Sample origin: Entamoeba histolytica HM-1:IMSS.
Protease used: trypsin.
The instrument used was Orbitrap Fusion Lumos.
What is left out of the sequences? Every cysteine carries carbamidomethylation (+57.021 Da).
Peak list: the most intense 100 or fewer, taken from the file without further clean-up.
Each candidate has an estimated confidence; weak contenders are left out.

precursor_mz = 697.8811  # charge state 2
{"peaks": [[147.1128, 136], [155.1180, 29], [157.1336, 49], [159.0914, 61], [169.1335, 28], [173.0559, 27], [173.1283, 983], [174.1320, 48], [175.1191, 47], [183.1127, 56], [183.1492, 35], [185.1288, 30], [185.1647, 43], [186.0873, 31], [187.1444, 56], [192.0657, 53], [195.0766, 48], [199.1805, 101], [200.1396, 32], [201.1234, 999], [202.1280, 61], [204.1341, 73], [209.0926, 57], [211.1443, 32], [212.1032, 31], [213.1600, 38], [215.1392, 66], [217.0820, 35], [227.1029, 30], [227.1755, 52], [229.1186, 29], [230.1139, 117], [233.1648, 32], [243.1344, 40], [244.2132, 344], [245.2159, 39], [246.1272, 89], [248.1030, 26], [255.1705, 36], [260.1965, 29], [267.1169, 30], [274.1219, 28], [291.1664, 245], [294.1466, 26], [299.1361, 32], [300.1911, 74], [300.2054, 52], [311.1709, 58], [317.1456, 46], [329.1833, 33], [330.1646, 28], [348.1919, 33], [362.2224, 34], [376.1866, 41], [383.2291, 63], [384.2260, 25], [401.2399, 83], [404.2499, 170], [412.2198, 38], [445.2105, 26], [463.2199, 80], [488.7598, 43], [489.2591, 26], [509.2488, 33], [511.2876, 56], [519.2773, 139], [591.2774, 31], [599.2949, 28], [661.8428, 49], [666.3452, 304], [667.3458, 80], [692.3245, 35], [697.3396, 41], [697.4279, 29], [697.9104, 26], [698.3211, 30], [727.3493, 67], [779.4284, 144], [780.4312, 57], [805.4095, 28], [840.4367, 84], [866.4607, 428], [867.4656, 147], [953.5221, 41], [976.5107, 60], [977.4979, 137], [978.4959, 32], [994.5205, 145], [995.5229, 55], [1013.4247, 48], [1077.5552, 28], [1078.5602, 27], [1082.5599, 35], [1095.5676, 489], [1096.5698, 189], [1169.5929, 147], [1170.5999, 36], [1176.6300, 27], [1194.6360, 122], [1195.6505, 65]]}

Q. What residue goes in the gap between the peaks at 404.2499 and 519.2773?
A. Delta = 115.0274; match: aspartate (D) (residue mass 115.0269).

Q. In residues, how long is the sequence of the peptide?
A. Peptide length = 13 residues.

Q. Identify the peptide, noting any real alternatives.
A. SLVTQSIFDISGK 99%

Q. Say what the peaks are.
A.
147.1128  y1
173.1283  a2
174.1320  a2 13C
183.1127  b2-H2O
185.1647  internal-LV-CO
201.1234  b2
202.1280  b2 13C
204.1341  y2
212.1032  internal-TQ-H2O
213.1600  internal-LV
229.1186  internal-DI
230.1139  internal-TQ
291.1664  y3
299.1361  internal-TQS-H2O
300.1911  b3
311.1709  internal-VTQ-H2O
317.1456  internal-TQS
329.1833  internal-VTQ
348.1919  internal-SIF
376.1866  internal-IFD
383.2291  b4-H2O
401.2399  b4
404.2499  y4
463.2199  internal-SIFD
488.7598  y9-H2O^2
489.2591  y9-H2O^2 13C
511.2876  b5-H2O
519.2773  y5
666.3452  y6
667.3458  y6 13C
779.4284  y7
780.4312  y7 13C
866.4607  y8
867.4656  y8 13C
976.5107  y9-H2O
977.4979  y9-NH3
978.4959  y9-NH3 13C
994.5205  y9
995.5229  y9 13C
1077.5552  y10-H2O
1078.5602  y10-H2O 13C
1095.5676  y10
1096.5698  y10 13C
1176.6300  y11-H2O
1194.6360  y11

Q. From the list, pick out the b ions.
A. b2, b3 and b4.